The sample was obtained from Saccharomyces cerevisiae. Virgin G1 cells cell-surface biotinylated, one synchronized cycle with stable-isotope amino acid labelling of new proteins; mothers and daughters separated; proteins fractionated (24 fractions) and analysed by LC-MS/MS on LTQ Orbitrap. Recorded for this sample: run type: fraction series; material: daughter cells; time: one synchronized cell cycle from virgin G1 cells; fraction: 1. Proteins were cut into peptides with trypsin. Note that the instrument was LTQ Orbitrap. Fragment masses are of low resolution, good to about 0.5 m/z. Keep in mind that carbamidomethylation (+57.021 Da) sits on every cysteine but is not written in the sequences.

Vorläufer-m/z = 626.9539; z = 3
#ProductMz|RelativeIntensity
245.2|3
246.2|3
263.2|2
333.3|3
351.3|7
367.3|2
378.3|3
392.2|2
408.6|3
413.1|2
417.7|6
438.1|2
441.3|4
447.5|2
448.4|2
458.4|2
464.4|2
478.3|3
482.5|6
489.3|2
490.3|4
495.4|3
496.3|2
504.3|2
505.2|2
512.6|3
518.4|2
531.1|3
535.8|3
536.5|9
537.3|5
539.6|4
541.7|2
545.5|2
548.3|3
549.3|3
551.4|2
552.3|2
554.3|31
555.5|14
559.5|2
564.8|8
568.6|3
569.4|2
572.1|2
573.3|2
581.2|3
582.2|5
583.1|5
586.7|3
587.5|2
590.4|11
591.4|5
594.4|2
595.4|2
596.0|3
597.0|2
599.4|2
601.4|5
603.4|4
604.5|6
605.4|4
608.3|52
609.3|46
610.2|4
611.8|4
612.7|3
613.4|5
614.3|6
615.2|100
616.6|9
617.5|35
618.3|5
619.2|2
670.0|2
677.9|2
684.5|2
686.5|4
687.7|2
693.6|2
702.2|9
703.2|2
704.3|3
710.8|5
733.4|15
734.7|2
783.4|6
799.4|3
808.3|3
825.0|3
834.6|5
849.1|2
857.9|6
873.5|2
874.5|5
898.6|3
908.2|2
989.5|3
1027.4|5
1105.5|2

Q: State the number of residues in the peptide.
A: Its length is 16 residues.

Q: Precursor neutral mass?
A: 1877.840 Da [(m/z − 1.00728) × 3].

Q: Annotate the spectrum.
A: 490.3 -> y4 | 733.4 -> y6 | 564.8 -> b10-H2O(2+) | 702.2 -> b6 or y12-H2O(2+)

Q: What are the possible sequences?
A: ETDIKDVDETNEDEVK
Confidence: secure